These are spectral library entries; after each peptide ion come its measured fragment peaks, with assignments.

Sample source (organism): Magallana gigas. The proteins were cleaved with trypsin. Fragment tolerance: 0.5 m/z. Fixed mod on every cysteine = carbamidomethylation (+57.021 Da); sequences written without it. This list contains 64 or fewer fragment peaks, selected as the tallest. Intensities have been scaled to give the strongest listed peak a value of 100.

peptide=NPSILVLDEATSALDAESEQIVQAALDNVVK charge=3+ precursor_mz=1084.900
574.28 49 = y5
575.33 19 = y5 M+1
624.44 27 = b6
687.39 63 = y6
688.48 25 = y6 M+1
737.43 18 = b7
758.54 100 = y7
759.50 34 = y7 M+1
829.46 82 = y8
830.48 27 = y8 M+1
939.61 18
940.54 23 = y9-NH3
957.49 78 = y9
958.51 51 = y9 M+1
981.47 16 = b9
1007.22 20 = y19++
1033.58 17 = b20-H2O++
1042.83 17 = b20++
1050.83 33 = y20++
1052.34 30
1053.64 32
1056.56 94 = y10
1057.57 57 = y10 M+1
1058.32 19
1073.00 28
1135.55 20 = b11-H2O
1136.74 21 = y22++
1148.96 17 = b22++
1153.64 28 = b11
1154.57 28
1169.66 27 = y11
1170.76 24 = y11 M+1
1184.62 16
1201.79 22
1216.61 16
1222.81 22
1239.62 18
1240.47 25 = b12
1241.60 17 = b12 M+1
1248.33 45 = b24++
1249.20 32
1255.56 20
1259.35 33
1275.71 19
1284.11 35 = b25++
1293.68 19 = b13-H2O
1294.68 23 = b13-NH3
1297.79 32 = y12
1298.75 25 = y12 M+1
1311.60 25 = b13
1340.57 22 = b26++
1365.23 21
1407.74 18 = b14-NH3
1421.88 16
1424.82 41 = b14
1425.73 35 = b14 M+1
1426.78 18 = y13
1505.05 51
1546.35 21
1553.93 24 = b30++
1610.81 27 = b16
1739.85 21 = b17
1740.95 35
1889.91 16
Confidence in the match: secure

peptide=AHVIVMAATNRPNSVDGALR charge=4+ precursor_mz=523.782
209.10 5 = b2
324.15 5
326.64 4
361.98 9 = b7++
397.27 8 = b8++
397.88 6
416.25 11 = y4
421.36 6 = b4
444.36 6
447.54 5
448.29 4
451.64 19
452.42 4
457.58 9 = y13+++
475.34 20
476.43 5
478.34 5
479.40 6
481.60 9 = y14+++
482.44 14 = b14-H2O+++
488.62 5 = b14+++
497.58 5
503.26 6
505.91 43
506.80 9
509.45 18
510.58 9
511.86 26
512.60 6
514.20 39 = y5-NH3
514.98 100
515.66 25
517.26 4
531.23 50 = y5
532.24 10 = y5 M+1
542.52 5
550.11 11
551.09 7
553.73 12
560.10 4
576.36 6
583.22 5 = b11++
589.37 4
599.91 9 = y11++
622.35 5 = b12-H2O++
623.28 7
641.66 5
649.17 4
650.52 35 = y12++
651.42 19
655.43 9
677.02 39 = y13-H2O++
677.95 7
686.00 17 = y13++
712.52 39 = y14-H2O++
713.52 10
714.53 10
721.79 12 = y14++
722.67 25 = b7 or b14-H2O++
723.49 21
725.49 5
732.03 16 = b14++
777.99 5 = y15-H2O++
1960.50 4
Confidence in the match: secure

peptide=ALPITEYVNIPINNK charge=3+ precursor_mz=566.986
293.34 21 = y5++
406.76 5 = y7++
451.87 8
465.92 43
498.46 6
500.00 20
501.47 11 = b9++
505.79 55
506.92 5
516.46 5
529.37 12
530.07 5
530.99 8
531.98 7
533.00 6
538.04 12 = y9++
540.29 7
543.90 19
544.98 7
546.07 14
548.53 12
549.42 14
550.30 8
552.07 5
554.66 11
555.32 14
556.03 6
557.66 54 = b10++
558.39 18
585.39 100 = y5
586.36 19 = y5 M+1
588.21 5
625.33 6 = b6
627.33 5
632.70 5
637.57 8
638.45 7
643.51 5
653.16 5 = y11++
655.26 6
656.09 7
675.39 6
677.44 5
678.52 8
688.50 7
698.34 8 = y6
703.52 5
710.63 5
711.63 5
736.10 7
743.55 6
745.59 5
748.62 7
749.57 9
758.14 83 = y13++
767.56 6
788.36 5 = b7
793.50 8
812.51 9 = y7
817.48 12
930.52 10
1001.52 22 = b9
1002.52 6 = b9 M+1
1114.61 9 = b10
Confidence in the match: secure